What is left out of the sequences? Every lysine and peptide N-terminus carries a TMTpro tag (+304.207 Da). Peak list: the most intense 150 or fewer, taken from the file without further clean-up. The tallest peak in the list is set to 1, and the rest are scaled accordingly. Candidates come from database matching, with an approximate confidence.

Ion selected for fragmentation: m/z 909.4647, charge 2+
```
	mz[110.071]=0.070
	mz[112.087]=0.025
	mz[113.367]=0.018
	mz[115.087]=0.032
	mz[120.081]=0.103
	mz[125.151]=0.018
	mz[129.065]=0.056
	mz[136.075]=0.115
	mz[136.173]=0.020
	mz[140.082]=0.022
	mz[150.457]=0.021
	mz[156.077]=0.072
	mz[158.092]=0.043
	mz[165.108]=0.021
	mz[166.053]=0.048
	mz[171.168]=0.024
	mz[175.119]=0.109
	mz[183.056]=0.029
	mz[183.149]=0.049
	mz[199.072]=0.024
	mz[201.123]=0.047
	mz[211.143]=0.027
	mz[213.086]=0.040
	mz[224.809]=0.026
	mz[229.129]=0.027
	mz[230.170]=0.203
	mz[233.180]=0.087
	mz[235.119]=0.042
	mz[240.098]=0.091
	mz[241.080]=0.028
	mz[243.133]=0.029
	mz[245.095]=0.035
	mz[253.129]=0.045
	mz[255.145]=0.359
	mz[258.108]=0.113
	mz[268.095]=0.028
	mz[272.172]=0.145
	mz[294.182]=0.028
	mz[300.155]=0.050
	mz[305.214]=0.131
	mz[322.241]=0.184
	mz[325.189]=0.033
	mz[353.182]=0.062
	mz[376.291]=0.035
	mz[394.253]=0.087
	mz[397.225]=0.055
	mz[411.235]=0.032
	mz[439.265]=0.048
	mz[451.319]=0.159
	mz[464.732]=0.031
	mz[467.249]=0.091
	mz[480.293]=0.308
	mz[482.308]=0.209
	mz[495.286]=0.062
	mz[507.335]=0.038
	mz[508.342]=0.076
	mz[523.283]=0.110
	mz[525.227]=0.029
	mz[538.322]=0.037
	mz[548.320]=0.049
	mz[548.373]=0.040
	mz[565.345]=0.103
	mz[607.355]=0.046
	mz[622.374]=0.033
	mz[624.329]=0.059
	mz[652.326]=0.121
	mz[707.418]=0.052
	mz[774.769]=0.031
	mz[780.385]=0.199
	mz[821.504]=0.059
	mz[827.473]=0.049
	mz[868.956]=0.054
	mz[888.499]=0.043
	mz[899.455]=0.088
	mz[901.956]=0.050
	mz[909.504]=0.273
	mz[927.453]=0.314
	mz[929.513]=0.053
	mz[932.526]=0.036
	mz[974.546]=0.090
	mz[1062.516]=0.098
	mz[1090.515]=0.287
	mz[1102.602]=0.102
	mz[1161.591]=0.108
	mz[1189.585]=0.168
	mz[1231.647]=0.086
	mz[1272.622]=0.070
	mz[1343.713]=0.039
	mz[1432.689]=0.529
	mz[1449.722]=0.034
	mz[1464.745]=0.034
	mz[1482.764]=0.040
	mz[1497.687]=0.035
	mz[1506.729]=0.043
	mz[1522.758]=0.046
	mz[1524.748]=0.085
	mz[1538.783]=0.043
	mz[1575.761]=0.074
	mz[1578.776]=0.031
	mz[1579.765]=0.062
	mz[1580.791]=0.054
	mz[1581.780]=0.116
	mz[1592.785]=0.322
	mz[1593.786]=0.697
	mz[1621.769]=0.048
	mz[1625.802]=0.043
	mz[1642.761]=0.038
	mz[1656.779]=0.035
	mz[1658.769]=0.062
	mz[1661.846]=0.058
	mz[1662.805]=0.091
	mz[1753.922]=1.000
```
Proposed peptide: W(+31.99)EQFYVM(+15.99)PLPR (probable, 90%)
Modified residues: dioxidation on W1 and oxidation on M7; Precursor error: +0.3 ppm; Cleavages seen: 9 of 10; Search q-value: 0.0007; Protein: Titin (Ttn, A2ASS6); Protein's organism: Mus musculus; Neutral mass: 1816.915 Da
Peak assignments: y1 175.119; y2 272.172; y4 482.308; b1 523.283; b2 652.326; b3 780.385; b4 927.453; b5 1090.515; b6 1189.585; y1-NH3 158.092; y2-NH3 255.145; y5-CH4SO 565.345; y7-CH4SO 827.473; y8-CH4SO 974.546; y9-CH4SO 1102.602; y10-CH4SO 1231.647; b7-CH4SO 1272.622; b9-CH4SO 1482.764; b10-H2O 1625.802; a1 495.286; a2 624.329; a4 899.455; a5 1062.516; a6 1161.591; immonium R-NH3 112.087; immonium F 120.081; immonium Y 136.075; cleaved tag 305.214

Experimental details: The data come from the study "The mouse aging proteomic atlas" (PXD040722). Sampled organism(s): Mus musculus. Conditions of this sample: strain: C57BL/6J; genotype: wild type; mixed in run: ages 6, 15, 24 and 30 months. Proteins were proteolysed with trypsin. Instrument of acquisition: Orbitrap Fusion Lumos.